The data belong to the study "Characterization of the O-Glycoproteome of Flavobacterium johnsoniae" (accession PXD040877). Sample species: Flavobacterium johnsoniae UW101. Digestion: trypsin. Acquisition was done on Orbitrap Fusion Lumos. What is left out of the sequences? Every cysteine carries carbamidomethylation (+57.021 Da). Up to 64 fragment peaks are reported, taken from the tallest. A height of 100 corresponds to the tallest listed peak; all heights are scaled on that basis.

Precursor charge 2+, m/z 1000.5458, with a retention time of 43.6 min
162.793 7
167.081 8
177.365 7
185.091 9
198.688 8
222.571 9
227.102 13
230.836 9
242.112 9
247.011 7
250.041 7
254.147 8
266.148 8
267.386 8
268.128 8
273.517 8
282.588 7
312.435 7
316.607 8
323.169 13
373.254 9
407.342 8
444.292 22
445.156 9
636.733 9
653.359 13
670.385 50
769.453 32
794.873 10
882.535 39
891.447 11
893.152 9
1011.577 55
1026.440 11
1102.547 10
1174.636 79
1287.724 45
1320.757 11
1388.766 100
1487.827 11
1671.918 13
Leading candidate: ATVGPSVTLYEIVPEAGIR[Dimethyl]
Chance of being right: 0.85
Next best: none of these (0.15)
Mods: dimethylation on R19; Formula: C91H150N22O28; Calculated monoisotopic mass: 1999.0990 Da; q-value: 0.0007; Species: Flavobacterium johnsoniae; Observed mass: 1999.077 Da
Fragment matches:
m/z 167.081: int. PS-H2O
m/z 185.091: int. PS
m/z 227.102: int. PE
m/z 242.112: int. GPS
m/z 254.147: b3-H2O
m/z 373.254: y3
m/z 444.292: y4
m/z 653.359: y6-NH3
m/z 670.385: y6
m/z 769.453: y7
m/z 882.535: y8
m/z 1011.577: y9
m/z 1174.636: y10
m/z 1287.724: y11
m/z 1388.766: y12
m/z 1487.827: y13
m/z 1671.918: y15